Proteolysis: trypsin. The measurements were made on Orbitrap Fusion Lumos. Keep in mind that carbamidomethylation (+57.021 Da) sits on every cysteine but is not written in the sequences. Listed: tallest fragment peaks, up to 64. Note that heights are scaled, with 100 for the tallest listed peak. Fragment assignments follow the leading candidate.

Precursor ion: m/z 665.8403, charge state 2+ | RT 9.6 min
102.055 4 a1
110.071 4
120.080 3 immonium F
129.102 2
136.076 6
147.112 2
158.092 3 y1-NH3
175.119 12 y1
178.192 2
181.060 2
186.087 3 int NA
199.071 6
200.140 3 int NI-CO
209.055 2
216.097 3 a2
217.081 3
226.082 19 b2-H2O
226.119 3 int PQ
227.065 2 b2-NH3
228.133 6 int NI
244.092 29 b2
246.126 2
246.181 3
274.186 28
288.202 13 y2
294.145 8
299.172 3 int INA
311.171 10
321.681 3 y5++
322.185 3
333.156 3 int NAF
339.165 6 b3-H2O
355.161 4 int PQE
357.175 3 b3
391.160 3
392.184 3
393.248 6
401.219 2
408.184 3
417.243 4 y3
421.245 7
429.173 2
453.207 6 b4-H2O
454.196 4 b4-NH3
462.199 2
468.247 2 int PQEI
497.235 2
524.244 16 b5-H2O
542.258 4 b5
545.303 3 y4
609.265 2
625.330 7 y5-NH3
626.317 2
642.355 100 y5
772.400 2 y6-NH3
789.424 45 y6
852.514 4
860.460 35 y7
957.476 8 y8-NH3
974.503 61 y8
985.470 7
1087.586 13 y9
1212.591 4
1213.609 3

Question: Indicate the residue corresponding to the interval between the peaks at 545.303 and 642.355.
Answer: The interval measures 97.052 and matches proline (P), residue mass 97.053.

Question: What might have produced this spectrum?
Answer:
1) ENINAFPQEIR [99%]

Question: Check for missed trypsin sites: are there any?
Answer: Missed sites: 0.

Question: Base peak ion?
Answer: The peak at m/z 642.355 is assigned to y5, which represents the last 5 residues (PQEIR), charge 1+.

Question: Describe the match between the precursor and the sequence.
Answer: Compared with the calculated m/z (665.8411), the error amounts to -1.3 ppm.

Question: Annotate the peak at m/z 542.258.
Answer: The ion at m/z 542.258 is b5, corresponding to the first 5 residues (ENINA), charge 1+.